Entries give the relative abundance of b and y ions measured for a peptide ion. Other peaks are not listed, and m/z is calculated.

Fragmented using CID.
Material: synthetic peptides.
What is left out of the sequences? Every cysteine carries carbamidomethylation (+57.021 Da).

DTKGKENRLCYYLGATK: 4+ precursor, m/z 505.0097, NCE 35
201.603   3.2 (b4 2+); 217.082   3.2 (b2); 245.155   9.7 (y5 2+); 248.160   9.7 (y2); 319.198   6.5 (y3); 376.219   100.0 (y4); 408.219   12.9 (y7 2+); 453.568   3.2 (y11 3+); 455.891   19.4 (b11 3+); 465.244   9.7 (b8 2+)
488.234   12.9 (y8 2+); 489.303   96.8 (y5); 496.582   48.4 (y12 3+); 510.245   6.5 (b12 3+); 521.786   3.2 (b9 2+); 530.293   6.5 (b5); 539.280   6.5 (y13 3+); 544.776   6.5 (y9 2+); 547.940   12.9 (b13 3+); 558.287   19.4 (y14 3+)
566.947   6.5 (b14 3+); 590.626   6.5 (b15 3+); 600.986   67.7 (y15 3+); 601.801   51.6 (b10 2+); 622.826   3.2 (y10 2+); 624.309   16.1 (b16 3+); 634.668   19.4 (y16 3+); 652.366   19.4 (y6); 679.848   9.7 (y11 2+); 683.333   70.9 (b11 2+)
744.369   9.7 (y12 2+); 764.864   87.1 (b12 2+); 815.430   3.2 (y7); 821.406   9.7 (b13 2+); 849.917   6.5 (b14 2+); 885.436   9.7 (b15 2+)

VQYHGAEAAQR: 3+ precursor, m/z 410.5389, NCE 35
223.130   2.0 (y4 2+); 228.134   11.0 (b2); 264.632   1.0 (b4 2+); 303.178   5.0 (y2); 328.661   3.0 (b6 2+); 374.215   12.0 (y3); 393.182   9.0 (b7 2+); 420.210   4.0 (y8 2+); 428.701   5.0 (b8 2+); 445.252   13.0 (y4)
501.741   100.0 (y9 2+); 528.257   2.0 (b4); 565.771   27.0 (y10 2+); 574.294   7.0 (y5); 656.315   2.0 (b6); 702.353   7.0 (y7); 785.358   2.0 (b7)

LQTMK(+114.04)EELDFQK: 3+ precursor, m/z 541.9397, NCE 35
242.150   16.7 (b2); 422.240   16.7 (y3); 474.238   8.3 (b4); 487.734   41.7 (b7 2+); 575.791   16.7 (y8 2+); 601.790   8.3 (b9 2+); 641.311   16.7 (y9 2+); 650.351   25.0 (y5); 675.324   25.0 (b10 2+); 691.835   100.0 (y10 2+)
739.353   8.3 (b11 2+); 755.864   16.7 (y11 2+); 779.393   8.3 (y6); 908.436   8.3 (y7)

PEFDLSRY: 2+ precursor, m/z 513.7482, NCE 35
182.081   11.0 (y1); 227.103   30.0 (b2); 338.182   3.0 (y2); 374.171   8.0 (b3); 423.211   100.0 (b7 2+); 425.214   14.0 (y3); 489.198   13.0 (b4); 538.298   20.0 (y4); 602.282   3.0 (b5); 653.325   22.0 (y5)
800.394   79.0 (y6); 845.415   16.0 (b7); 929.436   13.0 (y7)

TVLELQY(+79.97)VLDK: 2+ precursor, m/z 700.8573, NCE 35
201.123   2.0 (b2); 262.140   7.0 (y2); 314.207   6.0 (b3); 375.224   7.0 (y3); 443.250   10.0 (b4); 474.292   6.0 (y4); 479.736   4.0 (y7 2+); 556.334   6.0 (b5); 600.799   100.0 (y9 2+); 650.333   2.0 (y10 2+)
684.393   5.0 (b6); 717.322   20.0 (y5); 845.380   24.0 (y6); 927.422   5.0 (b7); 958.465   39.0 (y7); 1026.491   8.0 (b8); 1087.507   23.0 (y8); 1139.575   10.0 (b9); 1200.591   22.0 (y9); 1254.602   5.0 (b10)